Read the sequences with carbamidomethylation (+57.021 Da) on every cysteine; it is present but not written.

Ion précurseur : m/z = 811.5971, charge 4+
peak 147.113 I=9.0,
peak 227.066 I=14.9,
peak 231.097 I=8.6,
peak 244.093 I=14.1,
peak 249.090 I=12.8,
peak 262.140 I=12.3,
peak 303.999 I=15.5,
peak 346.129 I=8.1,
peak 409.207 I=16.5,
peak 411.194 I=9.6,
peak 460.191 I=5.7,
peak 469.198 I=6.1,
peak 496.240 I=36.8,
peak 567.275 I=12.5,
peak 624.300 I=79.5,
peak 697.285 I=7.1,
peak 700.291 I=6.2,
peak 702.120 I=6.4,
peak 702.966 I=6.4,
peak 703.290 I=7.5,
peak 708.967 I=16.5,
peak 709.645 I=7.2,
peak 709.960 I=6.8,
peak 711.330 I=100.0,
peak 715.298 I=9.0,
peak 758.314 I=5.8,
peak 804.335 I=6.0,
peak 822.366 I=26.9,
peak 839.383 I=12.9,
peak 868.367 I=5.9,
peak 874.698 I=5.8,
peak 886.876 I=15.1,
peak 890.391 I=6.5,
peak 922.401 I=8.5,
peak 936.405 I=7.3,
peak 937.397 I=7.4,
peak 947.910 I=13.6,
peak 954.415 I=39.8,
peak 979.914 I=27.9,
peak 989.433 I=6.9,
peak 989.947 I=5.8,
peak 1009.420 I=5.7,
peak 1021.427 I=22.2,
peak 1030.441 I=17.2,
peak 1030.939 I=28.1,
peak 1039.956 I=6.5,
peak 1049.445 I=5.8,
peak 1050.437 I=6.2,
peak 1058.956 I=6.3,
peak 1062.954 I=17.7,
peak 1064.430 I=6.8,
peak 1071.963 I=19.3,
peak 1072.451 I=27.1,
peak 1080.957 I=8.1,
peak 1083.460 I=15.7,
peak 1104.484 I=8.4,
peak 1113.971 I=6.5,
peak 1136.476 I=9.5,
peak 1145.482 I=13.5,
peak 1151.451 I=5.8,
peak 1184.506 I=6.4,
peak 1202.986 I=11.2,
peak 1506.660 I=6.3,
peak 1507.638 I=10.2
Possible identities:
#1 M[Oxidation]TVAHM[Oxidation]WFDNQIHEADTTEDQSGASFDK - 0.99
Modified residues: oxidation on M1 and oxidation on M6
Precursor mass error: +1.1 ppm
Matched intensity: 75%
Backbone bonds with an ion: 22 of 27
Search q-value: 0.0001
Protein: Sodium/potassium-transporting ATPase subunit alpha (atp1a3a, Q6P271)
Precursor neutral mass: 3242.359 Da
Peak annotations: 711.330 is y7, 624.300 is y6, 954.415 is y9, 496.240 is y4, 1030.939 is b17++ isotope, 979.914 is b16++, 1072.451 is b18-NH3++, 822.366 is b13++, 1021.427 is b17-H2O++, 1071.963 is b18-H2O++, 1030.441 is b17++, 409.207 is y3, 1083.460 is y10, 886.876 is b14++, 244.093 is internal DQ, 1145.482 is b19++, 839.383 is y8, 249.090 is b2, 567.275 is y5, 262.140 is y2, 1202.986 is b20++, 411.194 is y8-H2O++, 1136.476 is b19-H2O++, 147.113 is y1, 231.097 is internal TE, 922.401 is b15++, 1104.484 is y20++, 1080.957 is b18++, 703.290 is b6, 937.397 is y9-NH3, 936.405 is y9-H2O, 697.285 is b11++, 1184.506 is y11, 1506.660 is b12, 469.198 is y9-NH3++, 1151.451 is b9, 989.947 is y18++

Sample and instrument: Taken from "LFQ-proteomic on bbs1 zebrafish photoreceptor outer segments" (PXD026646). Taxon: Danio rerio. enzyme=trypsin. Note that the data were acquired on Q Exactive HF with HCD fragmentation.